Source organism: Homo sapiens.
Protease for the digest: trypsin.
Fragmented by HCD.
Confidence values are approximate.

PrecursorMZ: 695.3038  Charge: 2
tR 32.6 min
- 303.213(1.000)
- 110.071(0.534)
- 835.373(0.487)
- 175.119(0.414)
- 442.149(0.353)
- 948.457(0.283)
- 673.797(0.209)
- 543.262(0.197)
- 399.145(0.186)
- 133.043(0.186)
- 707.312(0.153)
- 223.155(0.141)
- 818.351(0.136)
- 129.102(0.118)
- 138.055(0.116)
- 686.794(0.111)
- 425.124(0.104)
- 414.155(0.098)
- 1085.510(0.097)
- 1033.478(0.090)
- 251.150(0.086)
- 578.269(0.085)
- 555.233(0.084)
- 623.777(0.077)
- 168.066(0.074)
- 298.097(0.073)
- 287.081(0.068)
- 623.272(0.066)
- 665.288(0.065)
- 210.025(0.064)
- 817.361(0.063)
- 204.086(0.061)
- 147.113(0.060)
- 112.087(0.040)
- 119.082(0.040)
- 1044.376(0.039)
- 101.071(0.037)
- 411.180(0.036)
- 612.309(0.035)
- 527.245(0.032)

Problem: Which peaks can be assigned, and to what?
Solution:
101.071  imm(Q)
110.071  imm(H)
112.087  imm(R-NH3)
133.043  imm(C(cam))
175.119  y(1)+
223.155  internal-HI-CO
251.150  internal-HI
287.081  b(2)-H2O+
298.097  internal-C[Carbamidomethyl]H
303.213  y(2)+
411.180  internal-C[Carbamidomethyl]HI
414.155  a(3)+
442.149  b(3)+
543.262  y(8)++
555.233  b(4)+
578.269  y(4)+
623.272  y(9)++
623.777  y(9)++ iso1
665.288  b(5)-H2O+
686.794  p-NH3++
707.312  y(5)+
817.361  y(6)-H2O+
818.351  y(6)-NH3+
835.373  y(6)+
948.457  y(7)+
1085.510  y(8)+

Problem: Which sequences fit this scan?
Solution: {"[Carbamyl]-TC[Carbamidomethyl]HIQEC[Carbamidomethyl]DKR": "99%"}

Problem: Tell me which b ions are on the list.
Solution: b3 and b4.

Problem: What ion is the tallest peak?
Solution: m/z 303.213 is due to y(2)+, that is, the last 2 residues (KR), charge 1+.